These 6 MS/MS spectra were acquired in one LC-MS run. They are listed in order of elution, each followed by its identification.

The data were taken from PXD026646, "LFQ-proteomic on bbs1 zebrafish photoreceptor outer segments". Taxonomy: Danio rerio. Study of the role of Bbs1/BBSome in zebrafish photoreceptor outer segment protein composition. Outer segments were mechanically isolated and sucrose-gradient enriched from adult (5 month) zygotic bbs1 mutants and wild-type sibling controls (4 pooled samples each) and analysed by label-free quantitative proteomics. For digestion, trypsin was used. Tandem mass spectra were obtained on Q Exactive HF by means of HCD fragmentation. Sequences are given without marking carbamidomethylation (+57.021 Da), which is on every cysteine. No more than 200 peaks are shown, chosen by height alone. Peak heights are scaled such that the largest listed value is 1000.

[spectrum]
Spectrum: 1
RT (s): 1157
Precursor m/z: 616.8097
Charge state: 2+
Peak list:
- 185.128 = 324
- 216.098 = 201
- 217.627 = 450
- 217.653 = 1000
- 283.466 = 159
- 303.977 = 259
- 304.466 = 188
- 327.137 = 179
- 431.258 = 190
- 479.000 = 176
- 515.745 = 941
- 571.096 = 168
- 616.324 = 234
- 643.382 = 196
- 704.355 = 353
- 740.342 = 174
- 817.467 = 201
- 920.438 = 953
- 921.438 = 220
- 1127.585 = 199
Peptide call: LAQSEDSAAAAAK
Confidence: 0.90
Mods: none; Matched intensity: 47%; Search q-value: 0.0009; Stretches of unproven order: L1-A2, S4-E5, D6-A8, A9-K13
Ions assigned:
431.258: y5
704.355: y8
920.438: y10
185.128: b2
515.745: y11-H2O^2
216.098: int. QS
921.438: y10 iso1

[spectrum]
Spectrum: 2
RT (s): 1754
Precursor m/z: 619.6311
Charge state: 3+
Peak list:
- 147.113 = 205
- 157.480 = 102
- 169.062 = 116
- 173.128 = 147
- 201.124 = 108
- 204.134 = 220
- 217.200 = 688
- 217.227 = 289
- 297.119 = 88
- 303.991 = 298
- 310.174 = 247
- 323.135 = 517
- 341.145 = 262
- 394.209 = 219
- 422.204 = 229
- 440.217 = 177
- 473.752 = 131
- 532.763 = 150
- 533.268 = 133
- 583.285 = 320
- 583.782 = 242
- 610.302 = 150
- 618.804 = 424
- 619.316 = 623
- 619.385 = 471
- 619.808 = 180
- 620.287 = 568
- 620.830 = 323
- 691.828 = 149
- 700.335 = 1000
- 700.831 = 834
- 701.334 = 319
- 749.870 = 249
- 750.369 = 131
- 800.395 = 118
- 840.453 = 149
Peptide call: EGATVYATGTHAHLEDGK
Confidence: 0.90
Mods: none; Matched intensity: 46%; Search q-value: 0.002; Stretches of unproven order: E1-A3, Y6-A7, G9-D16
Ions assigned:
147.113: y1
204.134: y2
532.763: y10^2
583.285: y11^2
700.335: y13^2
749.870: y14^2
800.395: y15^2
691.828: y13-NH3^2
169.062: b2-H2O
341.145: b4-H2O
440.217: b5-H2O
173.128: int. TV-CO
201.124: int. TV
533.268: y10^2 iso1
583.782: y11^2 iso1
700.831: y13^2 iso1
701.334: y13^2 iso2
750.369: y14^2 iso1

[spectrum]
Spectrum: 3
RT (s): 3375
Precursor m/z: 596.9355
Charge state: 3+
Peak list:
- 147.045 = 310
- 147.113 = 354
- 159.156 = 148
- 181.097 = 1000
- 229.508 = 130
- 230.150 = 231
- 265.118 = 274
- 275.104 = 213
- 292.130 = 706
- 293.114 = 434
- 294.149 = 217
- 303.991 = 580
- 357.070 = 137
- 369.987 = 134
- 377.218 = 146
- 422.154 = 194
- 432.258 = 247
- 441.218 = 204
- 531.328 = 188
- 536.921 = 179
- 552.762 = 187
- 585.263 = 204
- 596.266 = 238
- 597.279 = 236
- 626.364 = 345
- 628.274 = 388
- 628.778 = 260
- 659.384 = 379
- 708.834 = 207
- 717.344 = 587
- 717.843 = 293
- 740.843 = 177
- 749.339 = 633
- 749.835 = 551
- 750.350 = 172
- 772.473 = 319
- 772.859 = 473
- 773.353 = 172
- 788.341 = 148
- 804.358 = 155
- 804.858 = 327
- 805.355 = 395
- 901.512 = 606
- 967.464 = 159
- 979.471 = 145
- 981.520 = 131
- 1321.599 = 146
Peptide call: YQLESHENFEAFM[+15.9949]K
Confidence: 0.90
Mods: oxidation on M13; Matched intensity: 40%; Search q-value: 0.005; Stretches of unproven order: Y1-Q2, L3-E4, S5-A11
Ions assigned:
147.113: y1
294.149: y2
441.218: y3
628.274: y10^2
749.339: y12^2
292.130: b2
230.150: y2-CH4SO
717.344: y12-CH4SO^2
804.358: y13-H2O^2
804.858: y13-NH3^2
275.104: b2-NH3
377.218: a3
628.778: y10^2 iso1
717.843: y12-CH4SO^2 iso1
749.835: y12^2 iso1
805.355: y13-NH3^2 iso1
Likely co-fragmented peptide: YEELQVTVGR (2+, m/z 597.31): b2 293.114, b3 422.154, y4 432.258, y5 531.328, y6 659.384, y7 772.473, y8 901.512

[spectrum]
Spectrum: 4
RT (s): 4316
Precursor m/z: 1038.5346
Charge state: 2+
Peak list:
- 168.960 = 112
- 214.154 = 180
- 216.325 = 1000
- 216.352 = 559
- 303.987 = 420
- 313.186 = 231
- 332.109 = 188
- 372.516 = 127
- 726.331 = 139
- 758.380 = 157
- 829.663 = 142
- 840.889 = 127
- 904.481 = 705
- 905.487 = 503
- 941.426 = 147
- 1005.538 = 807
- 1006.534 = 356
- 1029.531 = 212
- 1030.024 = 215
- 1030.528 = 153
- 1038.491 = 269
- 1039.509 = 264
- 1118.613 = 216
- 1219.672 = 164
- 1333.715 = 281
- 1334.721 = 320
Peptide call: QLASEDVNTITPTQGFNIK
Confidence: 0.90
Mods: none; Matched intensity: 60%; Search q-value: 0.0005; Stretches of unproven order: Q1-A3, S4-V7, P12-K19
Ions assigned:
904.481: y8
1005.538: y9
1118.613: y10
1219.672: y11
1333.715: y12
313.186: b3
726.331: b7-NH3
941.426: b9-NH3
214.154: a2
1029.531: precursor-H2O^2
332.109: int. SED
905.487: y8 iso1
1006.534: y9 iso1
1030.024: precursor-H2O^2 iso1
1030.528: precursor-H2O^2 iso2
1334.721: y12 iso1

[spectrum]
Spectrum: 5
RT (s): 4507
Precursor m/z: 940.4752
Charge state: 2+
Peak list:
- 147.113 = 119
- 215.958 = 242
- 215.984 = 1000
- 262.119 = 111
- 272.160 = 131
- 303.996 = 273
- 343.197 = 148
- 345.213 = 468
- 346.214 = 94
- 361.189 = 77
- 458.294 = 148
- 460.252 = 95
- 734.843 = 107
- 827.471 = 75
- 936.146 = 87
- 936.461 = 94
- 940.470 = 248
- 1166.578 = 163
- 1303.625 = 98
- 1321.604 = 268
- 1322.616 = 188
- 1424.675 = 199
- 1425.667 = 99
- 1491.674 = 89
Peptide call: TGLAIEEACYSQVIPTK
Confidence: 0.90
Mods: only the fixed ones; Matched intensity: 39%; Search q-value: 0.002; Stretches of unproven order: T1-L3, A8-V13, P15-T16
Ions assigned:
147.113: y1
345.213: y3
458.294: y4
1166.578: y10
1424.675: y12
272.160: b3
343.197: b4
940.470: precursor^2
346.214: y3 iso1
1425.667: y12 iso1

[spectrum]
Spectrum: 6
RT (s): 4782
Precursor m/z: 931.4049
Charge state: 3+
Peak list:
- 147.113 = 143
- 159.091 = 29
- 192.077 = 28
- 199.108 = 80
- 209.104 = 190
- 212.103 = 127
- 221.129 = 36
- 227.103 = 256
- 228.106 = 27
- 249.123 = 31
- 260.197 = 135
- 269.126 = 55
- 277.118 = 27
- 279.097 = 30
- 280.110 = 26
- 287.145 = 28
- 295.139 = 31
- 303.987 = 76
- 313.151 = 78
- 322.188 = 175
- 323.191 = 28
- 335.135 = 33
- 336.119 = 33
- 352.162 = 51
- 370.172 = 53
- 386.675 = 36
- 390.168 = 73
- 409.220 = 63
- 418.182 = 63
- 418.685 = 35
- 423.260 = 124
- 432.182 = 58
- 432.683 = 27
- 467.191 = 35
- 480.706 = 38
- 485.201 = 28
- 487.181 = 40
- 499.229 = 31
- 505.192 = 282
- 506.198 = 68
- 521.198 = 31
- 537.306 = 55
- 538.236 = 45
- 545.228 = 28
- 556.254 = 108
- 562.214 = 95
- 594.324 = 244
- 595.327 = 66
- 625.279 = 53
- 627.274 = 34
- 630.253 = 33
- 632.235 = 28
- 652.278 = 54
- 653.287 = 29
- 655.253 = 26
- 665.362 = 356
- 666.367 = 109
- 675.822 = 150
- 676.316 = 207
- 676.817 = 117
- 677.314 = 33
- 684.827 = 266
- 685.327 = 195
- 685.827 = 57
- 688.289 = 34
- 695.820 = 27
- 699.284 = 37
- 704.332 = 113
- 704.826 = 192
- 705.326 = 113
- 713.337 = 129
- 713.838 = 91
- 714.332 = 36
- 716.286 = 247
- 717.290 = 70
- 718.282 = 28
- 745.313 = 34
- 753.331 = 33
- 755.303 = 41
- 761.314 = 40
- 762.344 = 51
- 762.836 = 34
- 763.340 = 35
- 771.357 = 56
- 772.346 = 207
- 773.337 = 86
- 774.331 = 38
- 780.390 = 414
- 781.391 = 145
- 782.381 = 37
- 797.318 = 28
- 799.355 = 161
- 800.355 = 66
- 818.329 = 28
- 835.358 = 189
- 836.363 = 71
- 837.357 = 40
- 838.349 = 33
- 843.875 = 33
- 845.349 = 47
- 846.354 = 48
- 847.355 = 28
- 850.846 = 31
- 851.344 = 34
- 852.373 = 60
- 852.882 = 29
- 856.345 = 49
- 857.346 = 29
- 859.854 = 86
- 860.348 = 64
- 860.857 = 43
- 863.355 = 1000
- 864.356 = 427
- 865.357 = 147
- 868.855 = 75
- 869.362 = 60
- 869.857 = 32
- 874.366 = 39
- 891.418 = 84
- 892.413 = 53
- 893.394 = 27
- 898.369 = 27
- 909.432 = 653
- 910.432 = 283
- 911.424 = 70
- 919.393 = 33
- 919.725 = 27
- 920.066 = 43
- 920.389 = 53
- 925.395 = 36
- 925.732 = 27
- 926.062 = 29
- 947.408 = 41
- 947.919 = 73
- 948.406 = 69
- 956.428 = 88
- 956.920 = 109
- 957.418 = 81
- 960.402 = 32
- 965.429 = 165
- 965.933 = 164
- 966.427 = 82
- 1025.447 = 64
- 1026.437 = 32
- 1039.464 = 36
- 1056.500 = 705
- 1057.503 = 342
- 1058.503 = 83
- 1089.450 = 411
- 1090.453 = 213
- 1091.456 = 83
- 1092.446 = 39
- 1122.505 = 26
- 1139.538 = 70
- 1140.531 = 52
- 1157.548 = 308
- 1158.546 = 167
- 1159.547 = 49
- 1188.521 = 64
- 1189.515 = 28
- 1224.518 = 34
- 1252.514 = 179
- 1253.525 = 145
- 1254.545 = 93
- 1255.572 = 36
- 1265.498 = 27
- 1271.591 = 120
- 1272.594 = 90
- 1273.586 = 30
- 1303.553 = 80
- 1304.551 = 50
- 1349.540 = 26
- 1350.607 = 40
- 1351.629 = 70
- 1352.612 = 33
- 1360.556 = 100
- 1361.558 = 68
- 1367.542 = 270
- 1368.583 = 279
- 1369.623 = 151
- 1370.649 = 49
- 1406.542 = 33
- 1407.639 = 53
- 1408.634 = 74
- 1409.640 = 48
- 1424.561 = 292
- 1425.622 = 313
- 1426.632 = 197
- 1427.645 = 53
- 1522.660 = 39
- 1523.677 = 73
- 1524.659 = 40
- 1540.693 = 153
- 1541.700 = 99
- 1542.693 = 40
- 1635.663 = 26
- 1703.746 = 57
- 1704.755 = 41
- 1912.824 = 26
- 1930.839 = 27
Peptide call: AHLSM[+15.9949]CFPEYDGPNTFEDAGNYIK
Confidence: 0.99
Mods: oxidation on M5; Matched intensity: 77%; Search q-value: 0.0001; Stretches of unproven order: A1-H2
Ions assigned:
147.113: y1
260.197: y2
423.260: y3
537.306: y4
594.324: y5
665.362: y6
780.390: y7
909.432: y8
1056.500: y9
1157.548: y10
1271.591: y11
684.827: y12^2
713.337: y13^2
1540.693: y14
1703.746: y15
852.373: y15^2
965.429: y17^2
209.104: b2
322.188: b3
409.220: b4
556.254: b5
716.286: b6
863.355: b7
432.182: b7^2
960.402: b8
480.706: b8^2
1089.450: b9
545.228: b9^2
1252.514: b10
1367.542: b11
1424.561: b12
761.314: b13^2
1635.663: b14
818.329: b14^2
868.855: b15^2
891.418: y8-H2O
1139.538: y10-H2O
1351.629: y12-NH3
675.822: y12-H2O^2
676.316: y12-NH3^2
1408.634: y13-NH3
704.332: y13-H2O^2
704.826: y13-NH3^2
1523.677: y14-NH3
843.875: y15-NH3^2
1912.824: y17-NH3
956.428: y17-H2O^2
799.355: b7-CH4SO
845.349: b7-H2O
1025.447: b9-CH4SO
1188.521: b10-CH4SO
1349.540: b11-H2O
1360.556: b12-CH4SO
1406.542: b12-H2O
859.854: b15-H2O^2
688.289: a6
835.358: a7
1224.518: a10
925.395: precursor-H2O^3
199.108: int. PE-CO
212.103: int. PN
221.129: int. TF-CO
227.103: int. PE
249.123: int. TF
269.126: int. GPN
277.118: int. FE
279.097: int. YD
295.139: int. PNT-H2O
313.151: int. PNT
335.135: int. GNY
336.119: int. YDG
370.172: int. GPNT
390.168: int. PEY
505.192: int. PEYD
562.214: int. PEYDG
228.106: int. PE iso1
323.191: b3 iso1
432.683: b7^2 iso1
506.198: int. PEYD iso1
595.327: y5 iso1
666.367: y6 iso1
676.817: y12-NH3^2 iso1
677.314: y12-NH3^2 iso2
685.327: y12^2 iso1
685.827: y12^2 iso2
705.326: y13-NH3^2 iso1
713.838: y13^2 iso1
717.290: b6 iso1
781.391: y7 iso1
800.355: b7-CH4SO iso1
836.363: a7 iso1
846.354: b7-H2O iso1
847.355: b7-H2O iso2
852.882: y15^2 iso1
860.348: b15-H2O^2 iso1
860.857: b15-H2O^2 iso2
864.356: b7 iso1
865.357: b7 iso2
869.362: b15^2 iso1
869.857: b15^2 iso2
910.432: y8 iso1
925.732: precursor-H2O^3 iso1
926.062: precursor-H2O^3 iso2
965.933: y17^2 iso1
966.427: y17^2 iso2
1057.503: y9 iso1
1058.503: y9 iso2
1090.453: b9 iso1
1091.456: b9 iso2
1158.546: y10 iso1
1159.547: y10 iso2
1189.515: b10-CH4SO iso1
1253.525: b10 iso1
1272.594: y11 iso1
1273.586: y11 iso2
1361.558: b12-CH4SO iso1
1409.640: y13-NH3 iso1
1541.700: y14 iso1
1542.693: y14 iso2
1704.755: y15 iso1